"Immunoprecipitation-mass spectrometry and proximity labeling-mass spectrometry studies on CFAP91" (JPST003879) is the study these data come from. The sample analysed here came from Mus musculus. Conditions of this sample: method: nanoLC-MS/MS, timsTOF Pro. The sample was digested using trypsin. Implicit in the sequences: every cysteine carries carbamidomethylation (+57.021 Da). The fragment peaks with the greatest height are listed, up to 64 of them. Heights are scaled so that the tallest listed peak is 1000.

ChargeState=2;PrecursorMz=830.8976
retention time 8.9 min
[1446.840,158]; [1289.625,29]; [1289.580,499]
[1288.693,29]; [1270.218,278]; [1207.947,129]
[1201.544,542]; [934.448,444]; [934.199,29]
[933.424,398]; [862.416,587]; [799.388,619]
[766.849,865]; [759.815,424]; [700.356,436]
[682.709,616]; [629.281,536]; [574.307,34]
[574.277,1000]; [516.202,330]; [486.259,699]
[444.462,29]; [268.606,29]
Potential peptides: {"LLGDDDVADSSAFHAK": "probable, 90%"}
Modifications: none | Molecular formula: C71H109N19O27 | Calculated mass: 1659.7740 Da | Bonds covered: 3 of 15 | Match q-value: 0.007 | Protein match: WD repeat-containing protein 62 (Wdr62, Q3U3T8) | Taxon: Mus musculus | Neutral mass: 1659.781 Da | Order not fixed by the main ion series: L1-D5, V7-A8, D9-K16
Interpreted peaks:
y11++	574.277
b6	629.281
b8	799.388
y8	862.416